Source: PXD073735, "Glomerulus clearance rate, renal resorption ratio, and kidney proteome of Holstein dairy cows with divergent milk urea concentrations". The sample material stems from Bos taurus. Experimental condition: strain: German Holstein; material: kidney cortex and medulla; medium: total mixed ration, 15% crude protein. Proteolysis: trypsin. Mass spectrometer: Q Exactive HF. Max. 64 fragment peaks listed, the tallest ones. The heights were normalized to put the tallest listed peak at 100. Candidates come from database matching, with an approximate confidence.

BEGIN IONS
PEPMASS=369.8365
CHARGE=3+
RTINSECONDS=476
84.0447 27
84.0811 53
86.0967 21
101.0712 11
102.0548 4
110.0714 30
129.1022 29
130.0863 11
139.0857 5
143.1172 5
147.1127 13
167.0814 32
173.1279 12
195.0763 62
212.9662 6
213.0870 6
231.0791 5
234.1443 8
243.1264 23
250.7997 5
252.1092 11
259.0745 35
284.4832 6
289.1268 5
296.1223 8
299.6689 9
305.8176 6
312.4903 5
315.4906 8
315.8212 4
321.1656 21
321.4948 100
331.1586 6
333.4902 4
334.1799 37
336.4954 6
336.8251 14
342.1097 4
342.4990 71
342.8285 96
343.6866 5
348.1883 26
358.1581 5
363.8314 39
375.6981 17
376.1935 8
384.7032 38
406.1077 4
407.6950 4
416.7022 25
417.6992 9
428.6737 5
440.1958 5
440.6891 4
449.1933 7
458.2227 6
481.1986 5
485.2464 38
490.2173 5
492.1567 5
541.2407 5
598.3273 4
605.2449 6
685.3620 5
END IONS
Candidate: QM[Oxidation]M[Oxidation]SIHNSK
Confidence: 99%
Molecular formula: C43H74N14O16S2 | Calculated monoisotopic mass: 1106.4849 Da | Mass error: +2.5 ppm | Intensity explained: 48% | Bonds covered: 8 of 8 | Residues whose order the peaks leave open: none
Fragment ions: y1 147.1127, y2 234.1443, y3 348.1883, y4 485.2464, y4²⁺ 243.1264, y5 598.3273, y5²⁺ 299.6689, y6 685.3620, y7²⁺ 416.7022, y8²⁺ 490.2173, b8²⁺ 481.1986, y1-H2O 129.1022, y1-NH3 130.0863, y3-NH3 331.1586, y6-H2O²⁺ 334.1799, y7-CH4SO²⁺ 384.7032, y7-H2O²⁺ 407.6950, y8-CH4SO²⁺ 458.2227, b2-NH3 259.0745, b3-NH3 406.1077, b4-H2O 492.1567, b5-H2O 605.2449, b7-H2O²⁺ 428.6737, a1 101.0712, prec-H2O³⁺ 363.8314, immonium Q-NH3 84.0447, immonium K-NH3 84.0811, immonium L/I 86.0967, immonium H 110.0714